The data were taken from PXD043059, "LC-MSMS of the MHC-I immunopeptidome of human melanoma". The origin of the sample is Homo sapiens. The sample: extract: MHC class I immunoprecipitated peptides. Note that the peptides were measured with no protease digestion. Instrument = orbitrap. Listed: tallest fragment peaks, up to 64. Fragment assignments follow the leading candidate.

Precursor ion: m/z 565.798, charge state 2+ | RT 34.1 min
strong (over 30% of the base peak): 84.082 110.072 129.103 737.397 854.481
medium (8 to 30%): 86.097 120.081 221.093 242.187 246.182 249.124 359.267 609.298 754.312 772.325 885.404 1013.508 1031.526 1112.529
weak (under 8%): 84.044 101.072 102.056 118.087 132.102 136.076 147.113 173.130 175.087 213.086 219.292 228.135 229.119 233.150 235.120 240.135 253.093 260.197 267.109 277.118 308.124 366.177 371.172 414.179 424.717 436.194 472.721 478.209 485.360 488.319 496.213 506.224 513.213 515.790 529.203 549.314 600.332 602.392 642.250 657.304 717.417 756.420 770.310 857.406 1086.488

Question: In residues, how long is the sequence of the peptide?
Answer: The peptide has 9 residues.

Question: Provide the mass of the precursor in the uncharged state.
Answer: The m/z less the proton mass (1.00728), all multiplied by 2, is 1129.581 Da.

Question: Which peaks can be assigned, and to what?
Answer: 118.087 -> y(1) +V, 246.182 -> y(2) +K, 359.267 -> y(3) +L, 602.392 -> y(5) +KD, 717.417 -> y(6) +D, 854.481 -> y(7) +H, 277.118 -> b(2) +FE, 414.179 -> b(3) +H, 529.203 -> b(4) +D, 657.304 -> b(5) +K, 772.325 -> b(6) +D, 885.404 -> b(7) +L, 1013.508 -> b(8) +K, 754.312 -> b(6)-H2O, 249.124 -> a(2), 496.213 -> int HDKD, 84.044 -> immonium E-H2O, 84.082 -> immonium K-NH3, 86.097 -> immonium L/I, 102.056 -> immonium E, 110.072 -> immonium H, 120.081 -> immonium F

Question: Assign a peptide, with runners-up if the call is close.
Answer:
  FEHDKDLKV (almost certain, 99%)

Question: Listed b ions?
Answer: b2, b3, b4, b5, b6, b7 and b8.

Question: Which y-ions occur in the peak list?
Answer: y1, y2, y3, y5, y6 and y7.

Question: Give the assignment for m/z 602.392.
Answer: mz=602.392; ion=y(5); description=the last 5 residues (KDLKV), charge 1+